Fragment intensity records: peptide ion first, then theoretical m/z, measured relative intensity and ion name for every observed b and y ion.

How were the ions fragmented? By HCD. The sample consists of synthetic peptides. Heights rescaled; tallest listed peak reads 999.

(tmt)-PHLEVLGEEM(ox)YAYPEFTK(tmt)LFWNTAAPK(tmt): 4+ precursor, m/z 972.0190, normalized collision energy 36
473.328 | 999 y2+
1054.601 | 793 y14++
690.855 | 676 b10++
617.337 | 558 b9++
918.561 | 411 b6+
376.276 | 323 y1+
805.477 | 294 b5+
544.366 | 235 y3+
552.816 | 235 b8++
1104.625 | 235 b8+
772.387 | 206 b11++
403.242 | 176 b5++
706.409 | 176 b4+
353.708 | 147 b4++
615.403 | 147 y4+
830.493 | 147 y6+
1016.573 | 147 y7+
1136.133 | 147 y15++
488.295 | 118 b7++
975.582 | 118 b7+
1171.651 | 118 y16++
1233.668 | 118 b9+
1380.703 | 118 b10+
464.282 | 88 b2+
577.366 | 88 b3+
716.450 | 88 y5+
807.905 | 88 b12++
941.553 | 88 y12++
1163.641 | 88 y8+
459.784 | 59 b6++
1006.074 | 59 y13++
1635.833 | 59 b23++
237.168 | 29 y2++
817.495 | 29 y10++

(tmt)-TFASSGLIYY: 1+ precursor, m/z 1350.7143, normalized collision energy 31
893.493 | 999 b7+
1006.577 | 639 b8+
780.409 | 599 b6+
549.323 | 260 b3+
636.355 | 240 b4+
1169.640 | 210 b9+
478.286 | 150 b2+
723.387 | 150 b5+
331.218 | 120 b1+

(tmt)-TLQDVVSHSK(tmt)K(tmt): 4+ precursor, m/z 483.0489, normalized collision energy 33
522.832 | 999 y5++
572.361 | 669 b3+
687.387 | 639 b4+
479.316 | 420 y4++
410.786 | 270 y3++
786.456 | 260 b5+
444.302 | 130 b2+
348.890 | 110 y5+++
319.880 | 100 y4+++
381.913 | 100 y6+++
414.936 | 90 y7+++
621.900 | 80 y7++
679.414 | 70 y8++
367.270 | 40 y2++
885.524 | 40 b6+
331.218 | 30 b1+
972.556 | 30 b7+

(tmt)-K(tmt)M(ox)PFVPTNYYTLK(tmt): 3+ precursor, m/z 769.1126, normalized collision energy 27
539.330 | 999 b5++
614.842 | 290 y8++
753.471 | 280 y4+
1228.677 | 270 y8+
590.407 | 260 y3+
489.796 | 240 b4++
776.934 | 190 b9++
376.276 | 180 y1+
695.402 | 160 b8++
489.360 | 120 y2+
1077.653 | 110 b5+
638.380 | 80 b7++
858.465 | 80 b10++
916.534 | 80 y5+
367.735 | 70 b2++
1030.577 | 50 y6+
587.428 | 30 b1+
664.377 | 30 y9++
908.989 | 30 b11++
1131.625 | 30 y7+
734.464 | 20 b2+
965.531 | 20 b12++
978.585 | 20 b4+
1327.746 | 20 y9+
294.218 | 10 b1++
587.857 | 10 b6++

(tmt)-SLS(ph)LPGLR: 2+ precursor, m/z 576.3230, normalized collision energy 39
175.119 | 999 y1+
442.277 | 579 y4+
317.202 | 340 b1+
555.361 | 290 y5+
430.286 | 220 b2+
288.203 | 50 y2+
345.224 | 50 y3+
977.527 | 20 b7+

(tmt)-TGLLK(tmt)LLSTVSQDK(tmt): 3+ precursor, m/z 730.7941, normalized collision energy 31
599.420 | 999 b7++
376.276 | 874 y1+
742.994 | 874 b10++
908.053 | 874 b13++
706.393 | 749 y4+
542.878 | 500 b6++
993.541 | 500 y7+
642.936 | 375 b8++
693.460 | 375 b9++
486.336 | 250 b5++
786.510 | 250 b11++
805.462 | 250 y5+
906.509 | 250 y6+
930.582 | 250 y13++
1106.625 | 250 y8+
491.303 | 125 y2+
619.361 | 125 y3+
845.529 | 125 y11++
1219.710 | 125 y9+

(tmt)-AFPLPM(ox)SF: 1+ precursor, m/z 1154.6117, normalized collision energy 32
658.413 | 999 b4+
448.276 | 879 b2+
497.206 | 460 y4+
301.207 | 330 b1+
545.328 | 290 b3+
989.533 | 220 b7+
707.343 | 80 y6+
854.412 | 80 y7+
400.154 | 30 y3+
610.291 | 30 y5+
902.501 | 30 b6+
253.118 | 20 y2+
755.465 | 20 b5+

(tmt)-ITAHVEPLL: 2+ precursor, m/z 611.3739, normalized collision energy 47
515.339 | 999 b3+
444.302 | 430 b2+
326.703 | 380 b4++
343.254 | 240 b1+
652.398 | 220 b4+
245.186 | 150 y2+
342.239 | 50 y3+
132.102 | 20 y1+
376.237 | 20 b5++
751.466 | 20 b5+
440.758 | 10 b6++

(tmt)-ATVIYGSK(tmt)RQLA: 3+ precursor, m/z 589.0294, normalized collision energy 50
402.255 | 999 b2+
501.323 | 979 b3+
301.207 | 519 b1+
614.407 | 360 b4+
777.471 | 90 b5+
1151.673 | 70 y8+
487.299 | 60 y4+
834.492 | 60 b6+
988.610 | 40 y7+
1264.757 | 40 y9+
682.417 | 30 y10++
921.524 | 30 b7+
203.139 | 20 y2+
494.809 | 20 y7++
576.340 | 20 y8++
632.882 | 20 y9++
639.895 | 20 b8++
732.940 | 20 y11++
1363.826 | 20 y10+